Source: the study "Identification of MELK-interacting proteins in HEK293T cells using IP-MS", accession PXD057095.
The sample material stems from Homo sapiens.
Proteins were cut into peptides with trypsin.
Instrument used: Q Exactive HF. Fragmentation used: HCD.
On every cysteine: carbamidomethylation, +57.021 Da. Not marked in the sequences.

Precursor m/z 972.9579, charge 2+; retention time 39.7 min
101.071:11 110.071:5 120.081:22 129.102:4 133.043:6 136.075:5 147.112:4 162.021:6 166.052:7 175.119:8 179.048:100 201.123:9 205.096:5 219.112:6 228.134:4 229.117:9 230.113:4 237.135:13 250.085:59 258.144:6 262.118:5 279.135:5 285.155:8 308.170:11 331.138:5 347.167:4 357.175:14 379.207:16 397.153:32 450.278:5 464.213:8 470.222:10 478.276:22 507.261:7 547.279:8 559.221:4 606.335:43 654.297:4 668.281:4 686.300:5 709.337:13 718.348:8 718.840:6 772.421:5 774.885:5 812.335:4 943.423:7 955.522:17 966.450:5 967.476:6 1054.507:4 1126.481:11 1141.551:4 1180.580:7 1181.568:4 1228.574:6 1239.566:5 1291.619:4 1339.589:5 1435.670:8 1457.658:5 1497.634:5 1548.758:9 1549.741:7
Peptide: VHAAVQPGSLDSESGIFAC, probability 0.99
Modified residues: only the fixed ones | Formula: C83H129N23O29S | Calculated monoisotopic mass: 1943.9047 Da | Intensity explained: 66% | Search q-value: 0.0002 | Protein match: Pleiotropic regulator 1 (PLRG1, O43660) | Cleavage: one end was not made by the enzyme | Stretches of unproven order: V1-H2, P7-E13, S14-G15
Assigned peaks:
179.048 → y_1+
250.085 → y_2+
606.335 → b_6+
397.153 → y_3+
478.276 → b_5+
120.081 → imm F
379.207 → b_4+
709.337 → b_15-H2O++
237.135 → b_2+
308.170 → b_3+
101.071 → imm Q
470.222 → internal PGSLD
201.123 → internal SL
229.117 → internal LD
1548.758 → b_16+
1435.670 → b_15+
718.348 → b_15++
133.043 → imm C(cam)
219.112 → internal FA
258.144 → internal GSL
1339.589 → y_13+
450.278 → a_5+
774.885 → b_16++
110.071 → imm H
654.297 → y_6+
1291.619 → b_13+
228.134 → internal VQ